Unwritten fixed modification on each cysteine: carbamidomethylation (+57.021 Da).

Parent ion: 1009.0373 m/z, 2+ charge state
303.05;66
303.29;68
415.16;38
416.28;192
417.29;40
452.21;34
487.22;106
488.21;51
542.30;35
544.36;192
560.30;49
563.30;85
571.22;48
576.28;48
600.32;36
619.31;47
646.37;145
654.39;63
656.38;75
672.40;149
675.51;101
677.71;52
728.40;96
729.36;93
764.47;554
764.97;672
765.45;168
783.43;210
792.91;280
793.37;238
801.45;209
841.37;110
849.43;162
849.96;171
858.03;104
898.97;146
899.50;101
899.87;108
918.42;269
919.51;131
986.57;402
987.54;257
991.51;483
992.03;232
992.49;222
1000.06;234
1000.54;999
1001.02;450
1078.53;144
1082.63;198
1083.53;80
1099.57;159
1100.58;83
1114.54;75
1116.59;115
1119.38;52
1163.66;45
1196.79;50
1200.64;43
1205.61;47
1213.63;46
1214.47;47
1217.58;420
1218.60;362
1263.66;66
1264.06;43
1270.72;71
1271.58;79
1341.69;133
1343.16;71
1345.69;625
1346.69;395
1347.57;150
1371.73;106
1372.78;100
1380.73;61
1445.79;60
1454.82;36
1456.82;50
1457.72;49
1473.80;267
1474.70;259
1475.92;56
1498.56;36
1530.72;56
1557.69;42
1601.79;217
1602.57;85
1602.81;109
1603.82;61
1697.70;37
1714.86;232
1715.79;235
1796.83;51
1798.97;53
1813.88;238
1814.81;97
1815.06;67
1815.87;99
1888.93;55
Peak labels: 303.29: y3 | 416.28: y4 | 487.22: y5 | 544.36: y6 | 672.40: y7 | 986.57: y9 | 1099.57: y10 | 1213.63: y11 | 1270.72: y12 | 1371.73: y13 | 764.47: y14 2+ | 646.37: b5 | 918.42: b8 | 1217.58: b10 | 1345.69: b11 | 1473.80: b12 | 1530.72: b13 | 1601.79: b14 | 801.45: b14 2+ | 1714.86: b15 | 858.03: b15 2+ | 1813.88: b16 | 654.39: y7-H2O | 783.43: y8-NH3 | 1082.63: y10-NH3 | 1200.64: b10-NH3 | 1456.82: b12-NH3 | 1796.83: b16-NH3 | 1445.79: a12 | 1000.06: parent-H2O 2+ | 417.29: y4 isotope | 919.51: b8 isotope | 987.54: y9 isotope | 1083.53: y10-NH3 isotope | 1100.58: y10 isotope | 1218.60: b10 isotope | 1346.69: b11 isotope | 1372.78: y13 isotope | 1457.72: b12-NH3 isotope | 1474.70: b12 isotope | 1715.79: b15 isotope | 1814.81: b16 isotope
Candidate: NFLDRTGNLWQQGALVGK (99%)
Mods: none | Calculated mass: 2016.0541 Da | Precursor mass error: +2.9 ppm | Intensity explained: 51% | Source protein: NAD(P)H dehydrogenase (quinone) (BAE27_12155, A0A1E7YKB1) | Taxon: Acidithiobacillus caldus | Precursor neutral mass: 2016.060 Da

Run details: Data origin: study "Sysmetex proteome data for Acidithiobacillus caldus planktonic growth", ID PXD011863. This one is from Acidithiobacillus caldus. Proteolytic enzyme: trypsin. The peptides were measured on LTQ Orbitrap Elite. Low-resolution MS/MS; allow 0.5 m/z on fragment masses.